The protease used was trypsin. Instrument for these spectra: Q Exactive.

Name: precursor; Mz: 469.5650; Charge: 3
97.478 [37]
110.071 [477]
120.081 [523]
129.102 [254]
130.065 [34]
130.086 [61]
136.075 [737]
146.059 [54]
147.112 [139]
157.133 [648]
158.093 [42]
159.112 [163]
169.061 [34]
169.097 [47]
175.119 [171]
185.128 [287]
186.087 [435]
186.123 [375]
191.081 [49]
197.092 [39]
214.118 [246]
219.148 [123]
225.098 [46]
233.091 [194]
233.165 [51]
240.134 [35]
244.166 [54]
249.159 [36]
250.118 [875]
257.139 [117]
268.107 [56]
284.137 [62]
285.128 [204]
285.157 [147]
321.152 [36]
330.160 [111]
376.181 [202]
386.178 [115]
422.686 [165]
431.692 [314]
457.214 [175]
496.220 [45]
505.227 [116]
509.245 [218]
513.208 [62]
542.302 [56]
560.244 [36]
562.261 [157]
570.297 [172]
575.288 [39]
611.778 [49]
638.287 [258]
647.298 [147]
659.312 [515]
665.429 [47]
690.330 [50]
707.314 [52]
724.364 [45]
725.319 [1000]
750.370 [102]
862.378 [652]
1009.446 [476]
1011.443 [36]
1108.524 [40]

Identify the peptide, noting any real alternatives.
#1 LANVFHSEGNYR - 0.99

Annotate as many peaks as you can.
| m/z | ion |
|---|---|
| 725.319 | y6 |
| 136.075 | Y immonium |
| 862.378 | y7 |
| 157.133 | a2 |
| 120.081 | F immonium |
| 110.071 | H immonium |
| 1009.446 | y8 |
| 186.087 | AN internal |
| 186.123 | NV-CO internal |
| 431.692 | y7 2+ |
| 185.128 | b2 |
| 638.287 | y5 |
| 214.118 | NV internal |
| 509.245 | y4 |
| 175.119 | y1 |
| 422.686 | y7-H2O 2+ |
| 285.157 | ANV internal |
| 647.298 | y11 2+ |
| 505.227 | y8 2+ |
| 707.314 | y6-H2O |
| 611.778 | y10 2+ |
| 225.098 | HS internal |
| 496.220 | y8-H2O 2+ |
| 158.093 | y1-NH3 |
| 321.152 | y2-NH3 |

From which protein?
NET1-associated nuclear protein 1 (NAN1, Q02931), residues 141 to 152.

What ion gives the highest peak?
The peak at m/z 725.319 comes from y6, that is, the last 6 residues (SEGNYR), charge 1+.

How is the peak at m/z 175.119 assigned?
m/z 175.119 is identified as y1, representing the last residue (R), charge 1+.